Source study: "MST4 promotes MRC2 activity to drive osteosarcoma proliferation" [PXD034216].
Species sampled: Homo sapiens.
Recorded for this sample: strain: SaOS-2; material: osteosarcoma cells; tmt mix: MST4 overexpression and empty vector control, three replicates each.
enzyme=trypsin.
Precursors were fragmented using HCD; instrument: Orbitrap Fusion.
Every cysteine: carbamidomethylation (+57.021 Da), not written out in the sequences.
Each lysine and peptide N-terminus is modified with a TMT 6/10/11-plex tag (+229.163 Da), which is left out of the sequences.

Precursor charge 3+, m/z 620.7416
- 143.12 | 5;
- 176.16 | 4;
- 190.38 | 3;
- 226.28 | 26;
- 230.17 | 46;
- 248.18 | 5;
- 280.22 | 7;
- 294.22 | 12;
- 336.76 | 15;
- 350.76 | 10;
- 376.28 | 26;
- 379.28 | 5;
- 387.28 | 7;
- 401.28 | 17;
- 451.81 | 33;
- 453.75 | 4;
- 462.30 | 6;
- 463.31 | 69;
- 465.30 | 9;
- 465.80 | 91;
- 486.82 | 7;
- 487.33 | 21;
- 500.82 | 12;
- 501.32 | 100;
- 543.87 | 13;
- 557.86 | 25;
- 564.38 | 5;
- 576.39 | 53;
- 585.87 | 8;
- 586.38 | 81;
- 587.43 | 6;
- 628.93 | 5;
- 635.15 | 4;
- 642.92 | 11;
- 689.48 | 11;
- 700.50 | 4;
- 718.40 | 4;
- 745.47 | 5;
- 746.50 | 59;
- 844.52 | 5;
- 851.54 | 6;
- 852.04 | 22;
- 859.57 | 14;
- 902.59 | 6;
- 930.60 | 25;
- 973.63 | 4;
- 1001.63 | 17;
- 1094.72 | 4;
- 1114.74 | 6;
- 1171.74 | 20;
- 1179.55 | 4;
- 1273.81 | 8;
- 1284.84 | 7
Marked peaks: 501.32 b5++ | 465.80 b4++ | 586.38 b7++ | 463.31 y2 | 746.50 y5 | 576.39 y3 | 230.17 intact tag | 376.28 y1 | 930.60 b4 | 557.86 b6++ | 1171.74 b7 | 401.28 b3++ | 1001.63 b5 | 859.57 y6 | 294.22 b1++ | 689.48 y4 | 642.92 b8++ | 350.76 b2++ | 1284.84 b8 | 587.43 b1
Shortlist:
1) KITEAIGIISK - 99%
Modified residues: only the fixed ones; Molecular formula: C77[13C]12H157N16[15N]3O22; Theoretical neutral mass: 1859.2064 Da; Mass error: -1.9 ppm; Backbone bonds with an ion: 10 of 10; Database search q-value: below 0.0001; Observed mass: 1859.203 Da; Residues the ladder does not order: none